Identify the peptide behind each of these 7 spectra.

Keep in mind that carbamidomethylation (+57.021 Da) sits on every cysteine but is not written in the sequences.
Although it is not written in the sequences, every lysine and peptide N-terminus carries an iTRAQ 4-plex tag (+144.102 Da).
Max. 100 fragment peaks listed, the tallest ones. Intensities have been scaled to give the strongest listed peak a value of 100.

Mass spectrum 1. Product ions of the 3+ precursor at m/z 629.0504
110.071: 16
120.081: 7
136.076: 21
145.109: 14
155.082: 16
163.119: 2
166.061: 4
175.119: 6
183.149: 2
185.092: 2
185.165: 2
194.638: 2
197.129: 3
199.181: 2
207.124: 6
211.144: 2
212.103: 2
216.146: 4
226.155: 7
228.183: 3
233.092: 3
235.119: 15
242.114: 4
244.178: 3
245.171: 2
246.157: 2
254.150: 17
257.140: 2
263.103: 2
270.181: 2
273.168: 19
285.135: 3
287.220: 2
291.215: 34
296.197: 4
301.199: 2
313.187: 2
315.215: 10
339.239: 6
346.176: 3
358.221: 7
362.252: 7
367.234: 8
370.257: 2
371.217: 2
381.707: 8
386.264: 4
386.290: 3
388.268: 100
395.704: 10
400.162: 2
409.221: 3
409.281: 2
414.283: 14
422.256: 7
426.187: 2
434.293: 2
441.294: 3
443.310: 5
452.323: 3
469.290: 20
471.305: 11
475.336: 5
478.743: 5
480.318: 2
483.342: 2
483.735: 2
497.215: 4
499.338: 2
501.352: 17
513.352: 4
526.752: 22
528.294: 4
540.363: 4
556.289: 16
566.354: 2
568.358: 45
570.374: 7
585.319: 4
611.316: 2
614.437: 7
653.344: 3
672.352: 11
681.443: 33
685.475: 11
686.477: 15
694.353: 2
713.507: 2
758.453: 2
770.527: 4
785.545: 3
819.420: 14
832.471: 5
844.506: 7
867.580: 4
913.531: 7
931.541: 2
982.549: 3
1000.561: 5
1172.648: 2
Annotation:
- 388.268: y2
- 568.358: b4
- 291.215: y1
- 681.443: b5
- 136.076: imm(Y)
- 469.290: b3
- 273.168: b1
- 254.150: int(PGV)
- 501.352: y3
- 155.082: int(PG)
- 145.109: tag ion
- 367.234: int(PGVI)
- 913.531: b7-H2O
- 844.506: b6
- 614.437: y4
- 1000.561: b8-H2O
- 540.363: a4
- 867.580: y7
- 296.197: int(PVV)
- 770.527: y6
- 242.114: int(SPG)
- 441.294: a3
- 197.129: int(PV)
- 480.318: int(PGVIL)
- 270.181: int(GVI)
- 931.541: b7
- 370.257: y2-H2O
- 483.342: y3-H2O
- 211.144: int(LP)
- 194.638: y2(2+)
- 713.507: y5
- 183.149: int(LP-CO)
- 245.171: a1
- 409.281: int(PVVI)
- 1172.648: b10
- 434.293: y7(2+)
- 185.092: int(SP)
Ranking: {"QPVVIYSSPGVILPK": 0.99}
Chemical formula: C84[13C]6H149N19[15N]2O22 | Intensity explained: 55% | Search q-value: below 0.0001 | Organism: Mus musculus | Order taken from the database: P2-V3

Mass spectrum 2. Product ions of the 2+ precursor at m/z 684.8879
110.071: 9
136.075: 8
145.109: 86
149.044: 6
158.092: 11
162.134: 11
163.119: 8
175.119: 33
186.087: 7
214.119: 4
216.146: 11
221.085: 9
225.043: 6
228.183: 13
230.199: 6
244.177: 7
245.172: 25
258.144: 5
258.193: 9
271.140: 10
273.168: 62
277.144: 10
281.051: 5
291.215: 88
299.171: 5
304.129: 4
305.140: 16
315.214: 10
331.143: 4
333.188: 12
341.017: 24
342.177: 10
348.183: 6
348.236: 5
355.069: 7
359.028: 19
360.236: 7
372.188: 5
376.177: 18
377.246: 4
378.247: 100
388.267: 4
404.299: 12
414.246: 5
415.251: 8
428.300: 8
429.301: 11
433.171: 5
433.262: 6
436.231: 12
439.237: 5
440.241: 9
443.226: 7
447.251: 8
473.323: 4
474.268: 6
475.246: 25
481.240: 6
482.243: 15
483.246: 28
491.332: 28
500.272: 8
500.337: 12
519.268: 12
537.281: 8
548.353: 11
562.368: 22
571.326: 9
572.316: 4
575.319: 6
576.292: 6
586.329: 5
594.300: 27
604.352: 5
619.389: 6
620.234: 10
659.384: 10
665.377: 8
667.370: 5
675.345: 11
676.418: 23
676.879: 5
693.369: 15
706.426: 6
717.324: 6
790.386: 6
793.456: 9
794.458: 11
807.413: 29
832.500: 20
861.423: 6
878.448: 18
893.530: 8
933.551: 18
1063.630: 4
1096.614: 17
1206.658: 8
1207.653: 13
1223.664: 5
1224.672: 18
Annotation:
- 378.247: y2
- 291.215: y1
- 145.109: tag ion
- 273.168: b1
- 807.413: b6
- 491.332: y3
- 594.300: b4
- 245.172: a1
- 676.418: y5
- 562.368: y4
- 832.500: y7
- 878.448: b7
- 933.551: y8
- 1096.614: y9
- 693.369: b5
- 519.268: b3-H2O
- 436.231: b2
- 158.092: int(NA-CO)
- 342.177: int(GVNA)
- 271.140: int(GVN)
- 659.384: y5-NH3
- 665.377: a5
- 136.075: imm(Y)
- 537.281: b3
- 360.236: y2-H2O
- 186.087: int(NA)
- 790.386: b6-NH3
- 576.292: b4-H2O
- 861.423: b7-NH3
- 299.171: int(NAI)
- 372.188: int(TGVN)
- 258.144: int(TGV)
- 214.119: int(VN)
- 473.323: y3-H2O
Ranking: {"QYTGVNAISK": 0.99}
Chemical formula: C55[13C]6H101N15[15N]2O18 | Intensity explained: 54% | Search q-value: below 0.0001 | Organism: Mus musculus | Order taken from the database: none

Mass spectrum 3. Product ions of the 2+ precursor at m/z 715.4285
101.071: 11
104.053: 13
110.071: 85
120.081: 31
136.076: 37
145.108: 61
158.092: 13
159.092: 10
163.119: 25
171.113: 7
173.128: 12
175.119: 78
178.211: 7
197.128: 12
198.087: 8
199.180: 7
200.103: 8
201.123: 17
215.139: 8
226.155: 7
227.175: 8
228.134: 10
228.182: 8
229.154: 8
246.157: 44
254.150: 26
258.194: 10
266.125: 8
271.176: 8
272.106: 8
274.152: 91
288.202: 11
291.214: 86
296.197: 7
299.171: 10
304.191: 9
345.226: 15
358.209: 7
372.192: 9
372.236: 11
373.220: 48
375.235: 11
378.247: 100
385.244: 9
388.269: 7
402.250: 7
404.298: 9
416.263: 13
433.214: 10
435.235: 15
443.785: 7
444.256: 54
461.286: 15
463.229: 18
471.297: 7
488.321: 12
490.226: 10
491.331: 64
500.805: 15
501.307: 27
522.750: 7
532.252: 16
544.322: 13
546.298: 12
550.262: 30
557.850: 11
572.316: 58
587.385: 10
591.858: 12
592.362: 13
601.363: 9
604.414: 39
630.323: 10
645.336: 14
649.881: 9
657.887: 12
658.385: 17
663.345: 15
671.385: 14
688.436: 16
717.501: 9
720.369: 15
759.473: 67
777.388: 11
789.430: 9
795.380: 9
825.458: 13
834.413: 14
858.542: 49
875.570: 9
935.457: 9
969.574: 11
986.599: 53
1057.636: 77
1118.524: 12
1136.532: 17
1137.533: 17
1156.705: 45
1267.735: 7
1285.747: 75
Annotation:
- 274.152: b1
- 175.119: y1
- 1057.636: y10
- 759.473: y7
- 145.108: tag ion
- 572.316: b4
- 444.256: b3
- 986.599: y9
- 858.542: y8
- 373.220: b2
- 1156.705: y11
- 246.157: a1
- 688.436: y6
- 345.226: a2
- 671.385: b5
- 825.458: b7-H2O
- 544.322: a4
- 416.263: a3
- 158.092: y1-NH3
- 488.321: y4
- 969.574: y9-NH3
- 375.235: y3
- 288.202: y2
- 101.071: imm(Q)
- 299.171: int(VAQ)
- 587.385: y5
- 385.244: int(ATVL)
- 271.176: y2-NH3
- 471.297: y4-NH3
- 358.209: y3-NH3
Ranking: {"EVAQVATVLSLR": 0.99}
Chemical formula: C60[13C]3H112N17[15N]O19 | Intensity explained: 43% | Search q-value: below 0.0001 | Organism: Mus musculus | Order taken from the database: none

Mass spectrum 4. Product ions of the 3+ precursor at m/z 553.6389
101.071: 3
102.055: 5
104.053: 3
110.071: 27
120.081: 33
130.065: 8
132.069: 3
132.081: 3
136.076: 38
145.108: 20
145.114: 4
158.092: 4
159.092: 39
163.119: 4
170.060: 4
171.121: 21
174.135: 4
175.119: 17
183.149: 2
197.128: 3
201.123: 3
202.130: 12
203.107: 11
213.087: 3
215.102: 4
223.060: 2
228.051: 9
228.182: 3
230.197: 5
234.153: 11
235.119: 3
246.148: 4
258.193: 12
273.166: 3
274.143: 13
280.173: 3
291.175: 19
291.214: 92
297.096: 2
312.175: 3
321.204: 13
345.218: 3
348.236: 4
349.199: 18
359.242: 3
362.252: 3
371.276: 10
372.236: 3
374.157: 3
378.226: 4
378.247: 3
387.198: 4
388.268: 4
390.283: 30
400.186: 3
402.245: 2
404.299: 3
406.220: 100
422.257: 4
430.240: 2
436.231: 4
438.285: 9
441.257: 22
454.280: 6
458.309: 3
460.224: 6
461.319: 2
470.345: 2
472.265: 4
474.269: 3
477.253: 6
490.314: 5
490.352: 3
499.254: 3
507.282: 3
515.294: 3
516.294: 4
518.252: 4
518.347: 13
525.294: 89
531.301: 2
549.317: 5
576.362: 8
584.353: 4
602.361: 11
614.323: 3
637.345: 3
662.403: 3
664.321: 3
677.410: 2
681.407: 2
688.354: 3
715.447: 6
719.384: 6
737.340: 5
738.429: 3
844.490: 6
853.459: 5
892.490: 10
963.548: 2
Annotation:
- 291.214: y1
- 159.092: imm(W)
- 136.076: imm(Y)
- 120.081: imm(F)
- 390.283: y2
- 145.108: tag ion
- 518.347: b3
- 258.193: b1
- 371.276: b2
- 576.362: y3
- 853.459: b6
- 230.197: a1
- 102.055: imm(E)
- 280.173: y3-NH3(2+)
- 738.429: b5
- 490.352: a3
- 677.410: y4
- 681.407: b4
Ranking: {"IIFYGDETWVK": 0.99}
Chemical formula: C75[13C]6H119N15[15N]2O20 | Intensity explained: 34% | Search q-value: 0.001 | Organism: Mus musculus | Order taken from the database: none

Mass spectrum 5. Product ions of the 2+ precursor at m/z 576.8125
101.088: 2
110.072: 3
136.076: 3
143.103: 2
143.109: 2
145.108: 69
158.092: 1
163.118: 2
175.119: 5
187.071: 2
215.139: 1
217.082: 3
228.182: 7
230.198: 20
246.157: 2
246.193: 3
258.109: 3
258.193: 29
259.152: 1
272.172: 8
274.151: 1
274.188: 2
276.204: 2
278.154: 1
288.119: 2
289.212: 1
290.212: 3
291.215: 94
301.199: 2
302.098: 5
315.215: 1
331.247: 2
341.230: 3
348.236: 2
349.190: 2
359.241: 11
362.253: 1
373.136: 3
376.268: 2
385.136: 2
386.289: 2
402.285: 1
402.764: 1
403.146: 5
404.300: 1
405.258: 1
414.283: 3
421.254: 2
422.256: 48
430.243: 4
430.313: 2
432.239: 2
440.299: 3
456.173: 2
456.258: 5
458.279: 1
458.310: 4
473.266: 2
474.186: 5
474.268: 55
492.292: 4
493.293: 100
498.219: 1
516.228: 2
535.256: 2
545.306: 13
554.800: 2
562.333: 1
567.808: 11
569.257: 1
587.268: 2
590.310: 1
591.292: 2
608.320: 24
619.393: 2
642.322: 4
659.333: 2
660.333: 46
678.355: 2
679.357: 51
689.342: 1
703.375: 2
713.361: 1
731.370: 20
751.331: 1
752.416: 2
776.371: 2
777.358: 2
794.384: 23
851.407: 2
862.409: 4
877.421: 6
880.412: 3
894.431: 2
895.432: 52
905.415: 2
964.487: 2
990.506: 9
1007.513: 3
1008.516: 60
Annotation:
- 493.293: y3
- 291.215: y1
- 145.108: tag ion
- 474.268: b3
- 895.432: y7
- 679.357: y5
- 422.256: y2
- 660.333: b5
- 258.193: b1
- 608.320: y4
- 794.384: y6
- 230.198: a1
- 731.370: b6
- 545.306: b4
- 567.808: prec-H2O(2+)
- 359.241: b2
- 877.421: y7-H2O
- 456.258: b3-H2O
- 403.146: int(TDAD)
- 302.098: int(DAD)
- 642.322: b5-H2O
- 862.409: b7
- 258.109: int(ADA)
- 373.136: int(DADA)
- 217.082: int(TD)
- 341.230: b2-H2O
- 288.119: int(TDA)
- 187.071: int(DA)
- 777.358: y6-NH3
- 703.375: a6
- 776.371: y6-H2O
- 331.247: a2
- 591.292: y4-NH3
- 274.188: y1-NH3
- 590.310: y4-H2O
- 713.361: b6-H2O
Ranking: {"LTDADAMK": 0.99}
Chemical formula: C43[13C]6H85N11[15N]2O16S | Intensity explained: 78% | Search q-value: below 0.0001 | Organism: Mus musculus | Order taken from the database: none

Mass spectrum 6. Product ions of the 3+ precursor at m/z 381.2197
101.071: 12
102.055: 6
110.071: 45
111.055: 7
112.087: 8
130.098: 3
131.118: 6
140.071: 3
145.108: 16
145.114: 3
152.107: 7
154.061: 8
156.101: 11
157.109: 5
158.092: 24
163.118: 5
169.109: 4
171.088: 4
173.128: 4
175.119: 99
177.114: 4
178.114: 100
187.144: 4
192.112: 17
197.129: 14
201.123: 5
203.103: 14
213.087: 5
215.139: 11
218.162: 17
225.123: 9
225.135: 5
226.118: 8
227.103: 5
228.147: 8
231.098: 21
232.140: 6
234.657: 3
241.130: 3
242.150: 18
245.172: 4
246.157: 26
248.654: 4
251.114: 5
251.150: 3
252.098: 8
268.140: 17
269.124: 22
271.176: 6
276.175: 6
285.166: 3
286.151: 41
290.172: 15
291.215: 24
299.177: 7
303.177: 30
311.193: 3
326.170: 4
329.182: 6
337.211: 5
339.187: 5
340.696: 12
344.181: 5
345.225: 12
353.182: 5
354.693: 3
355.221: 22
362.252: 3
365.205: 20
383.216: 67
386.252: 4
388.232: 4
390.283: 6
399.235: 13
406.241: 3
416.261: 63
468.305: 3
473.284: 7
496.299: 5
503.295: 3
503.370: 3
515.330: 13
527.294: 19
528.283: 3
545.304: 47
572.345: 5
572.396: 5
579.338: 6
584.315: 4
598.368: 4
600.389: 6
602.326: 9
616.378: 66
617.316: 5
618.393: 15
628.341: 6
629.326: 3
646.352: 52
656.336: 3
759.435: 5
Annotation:
- 175.119: y1
- 383.216: b2
- 416.261: y3
- 646.352: y5
- 545.304: y4
- 110.071: imm(H)
- 286.151: y2-NH3
- 303.177: y2
- 246.157: b1
- 158.092: y1-NH3
- 355.221: a2
- 231.098: int(TE)
- 365.205: b2-H2O
- 527.294: y4-H2O
- 242.150: int(LQ)
- 218.162: a1
- 192.112: b2(2+)
- 145.108: tag ion
- 290.172: b4-H2O(2+)
- 203.103: int(TE-CO)
- 197.129: int(LT-H2O)
- 399.235: y3-NH3
- 101.071: imm(Q)
- 215.139: int(LT)
- 112.087: imm(R-NH3)
- 299.177: b4(2+)
- 628.341: y5-H2O
- 102.055: imm(E)
- 579.338: b4-H2O
- 344.181: int(LTE)
- 496.299: b3
- 213.087: int(TE-H2O)
- 759.435: y6
- 157.109: y1-H2O
- 248.654: b3(2+)
- 326.170: int(LTE-H2O)
- 187.144: int(LT-CO)
- 629.326: y5-NH3
- 285.166: y2-H2O
- 468.305: a3
- 528.283: y4-NH3
- 354.693: b5-H2O(2+)
- 251.150: int(HL)
Ranking: {"THLTELQR": 0.99}
Chemical formula: C46[13C]3H84N15[15N]O15 | Intensity explained: 60% | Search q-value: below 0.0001 | Organism: Mus musculus | Order taken from the database: none

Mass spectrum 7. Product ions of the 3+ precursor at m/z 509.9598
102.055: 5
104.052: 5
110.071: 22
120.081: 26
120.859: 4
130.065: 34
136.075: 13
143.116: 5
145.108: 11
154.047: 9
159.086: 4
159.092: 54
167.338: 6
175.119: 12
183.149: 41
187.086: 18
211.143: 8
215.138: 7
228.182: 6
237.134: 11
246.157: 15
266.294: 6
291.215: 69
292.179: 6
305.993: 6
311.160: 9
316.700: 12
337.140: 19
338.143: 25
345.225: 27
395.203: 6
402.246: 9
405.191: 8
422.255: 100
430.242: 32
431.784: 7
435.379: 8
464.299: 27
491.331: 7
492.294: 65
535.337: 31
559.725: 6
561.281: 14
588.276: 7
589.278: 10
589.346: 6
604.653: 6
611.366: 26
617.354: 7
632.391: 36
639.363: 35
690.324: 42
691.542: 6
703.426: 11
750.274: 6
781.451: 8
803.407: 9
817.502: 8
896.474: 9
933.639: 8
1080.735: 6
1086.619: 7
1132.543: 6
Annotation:
- 422.255: y2
- 291.215: y1
- 492.294: b3
- 159.092: imm(W)
- 183.149: int(PI-CO)
- 632.391: y4
- 639.363: b4
- 535.337: y3
- 345.225: b2
- 464.299: a3
- 611.366: a4
- 120.081: imm(F)
- 246.157: b1
- 316.700: y4(2+)
- 145.108: tag ion
- 703.426: y5
- 896.474: b6
- 211.143: int(PI)
- 405.191: int(FWA)
- 104.052: imm(M)
Ranking: {"TVFFWAPIMK": 0.99}
Chemical formula: C71[13C]6H114N14[15N]2O14S | Intensity explained: 57% | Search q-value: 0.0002 | Organism: Mus musculus | Order taken from the database: none

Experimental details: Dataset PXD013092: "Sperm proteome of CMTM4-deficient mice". In terms of species, the sample is from Mus musculus. Conditions of this sample: material: sperm; itraq mix: Cmtm4 knockout and wild type. Proteins were digested with trypsin. Spectra from Q Exactive.